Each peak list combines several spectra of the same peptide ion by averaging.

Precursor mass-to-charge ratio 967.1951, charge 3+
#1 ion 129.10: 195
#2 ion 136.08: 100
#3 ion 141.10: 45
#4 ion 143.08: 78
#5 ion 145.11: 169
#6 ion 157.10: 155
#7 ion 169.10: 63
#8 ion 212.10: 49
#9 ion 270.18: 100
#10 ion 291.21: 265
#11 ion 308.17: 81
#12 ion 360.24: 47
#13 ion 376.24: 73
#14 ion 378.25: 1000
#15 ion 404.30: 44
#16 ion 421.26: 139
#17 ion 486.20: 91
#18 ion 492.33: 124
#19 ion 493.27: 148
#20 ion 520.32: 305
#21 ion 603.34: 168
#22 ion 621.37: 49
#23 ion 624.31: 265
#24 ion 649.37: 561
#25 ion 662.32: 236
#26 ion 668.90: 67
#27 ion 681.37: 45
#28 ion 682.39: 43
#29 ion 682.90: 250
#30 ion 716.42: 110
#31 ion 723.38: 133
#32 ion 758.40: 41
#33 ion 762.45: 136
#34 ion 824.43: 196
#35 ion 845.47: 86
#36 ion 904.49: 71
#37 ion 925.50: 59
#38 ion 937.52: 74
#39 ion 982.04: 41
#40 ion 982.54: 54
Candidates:
1) (itraq4)-YLVELGC(cam)IK(itraq4)PLC(cam)DLLTVMDSK(itraq4) 0.99
Calculated mass: 2898.5634 Da | Backbone bonds with an ion: 15 of 20
Ions assigned:
mz,ion
136.08,imm Y
145.11,tag ion
291.21,y(1)
308.17,b(1)
360.24,y(2)-H2O
378.25,y(2)
421.26,b(2)
486.20,int. PLC(cam)D
492.33,a(3)
493.27,y(3)
520.32,b(3)
603.34,int. GC(cam)IK(itraq4)
621.37,a(4)
624.31,y(4)
649.37,b(4)
682.90,b(9)(2+)
723.38,y(5)
762.45,b(5)
824.43,y(6)
904.49,y(13)(2+)
925.50,b(13)(2+)
937.52,y(7)
982.04,b(14)(2+)
982.54,b(14)(2+) 13C

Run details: This one is from Plasmodium falciparum. Fragmentation used: HCD.